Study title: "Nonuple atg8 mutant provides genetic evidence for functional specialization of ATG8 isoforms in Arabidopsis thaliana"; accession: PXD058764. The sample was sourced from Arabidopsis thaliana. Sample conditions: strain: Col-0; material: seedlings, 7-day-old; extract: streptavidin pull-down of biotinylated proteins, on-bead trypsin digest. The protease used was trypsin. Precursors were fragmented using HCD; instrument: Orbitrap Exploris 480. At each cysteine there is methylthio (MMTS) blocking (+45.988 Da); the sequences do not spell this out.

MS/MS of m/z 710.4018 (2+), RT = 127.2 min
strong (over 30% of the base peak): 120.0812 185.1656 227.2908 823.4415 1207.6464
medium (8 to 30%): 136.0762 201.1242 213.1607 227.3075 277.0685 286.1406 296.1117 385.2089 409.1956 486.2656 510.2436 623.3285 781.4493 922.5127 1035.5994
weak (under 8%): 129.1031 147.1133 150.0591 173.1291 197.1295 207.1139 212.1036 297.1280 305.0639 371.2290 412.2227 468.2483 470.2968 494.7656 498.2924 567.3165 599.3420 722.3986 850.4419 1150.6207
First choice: VIGDLVTVLTLCK (very strong)
Calculated monoisotopic mass: 1418.7877 Da; Mass error: +1.0 ppm; Bond coverage: 11 of 12; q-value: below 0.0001; Observed mass: 1418.789 Da; Residues whose order the peaks leave open: V1-I2
Assigned peaks:
mz,ion
129.10,y1-H2O
147.11,y1
173.13,internal VT-CO
185.17,a2
201.12,internal VT
213.16,b2
286.14,internal IGD
296.11,y2
385.21,b4
409.20,y3
412.22,y7^2
470.30,a5
498.29,b5
510.24,y4
623.33,y5
722.40,y6
823.44,y7
922.51,y8
1035.60,y9
1150.62,y10
1207.65,y11